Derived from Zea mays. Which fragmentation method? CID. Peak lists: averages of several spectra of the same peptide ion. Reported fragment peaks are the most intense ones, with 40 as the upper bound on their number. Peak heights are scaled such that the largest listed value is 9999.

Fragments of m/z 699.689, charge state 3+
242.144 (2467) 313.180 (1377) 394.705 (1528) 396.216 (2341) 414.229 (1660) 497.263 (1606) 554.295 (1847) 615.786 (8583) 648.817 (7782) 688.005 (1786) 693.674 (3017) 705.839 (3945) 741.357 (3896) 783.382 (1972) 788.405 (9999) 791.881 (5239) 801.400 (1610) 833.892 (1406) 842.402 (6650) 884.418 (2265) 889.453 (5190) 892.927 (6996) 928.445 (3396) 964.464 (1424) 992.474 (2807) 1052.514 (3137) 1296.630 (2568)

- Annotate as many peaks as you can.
  554.295 = y(4), 788.405 = y(6), 394.705 = y(6)(2+), 889.453 = y(7), 1052.514 = y(8), 1296.630 = y(10), 648.817 = y(10)(2+), 705.839 = y(11)(2+), 741.357 = y(12)(2+), 791.881 = y(13)(2+), 842.402 = y(14)(2+), 892.927 = y(15)(2+), 928.445 = y(16)(2+), 992.474 = y(18)(2+), 242.144 = b(3), 313.180 = b(4), 414.229 = b(5), 801.400 = b(9), 833.892 = y(14)-NH3(2+), 396.216 = b(5)-H2O, 497.263 = b(6)-H2O, 783.382 = b(9)-H2O, 884.418 = b(17)-H2O(2+), 693.674 = prec-H2O(3+)

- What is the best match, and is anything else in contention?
  LGAATTTANPFYTPHEIHR (prob. 99%)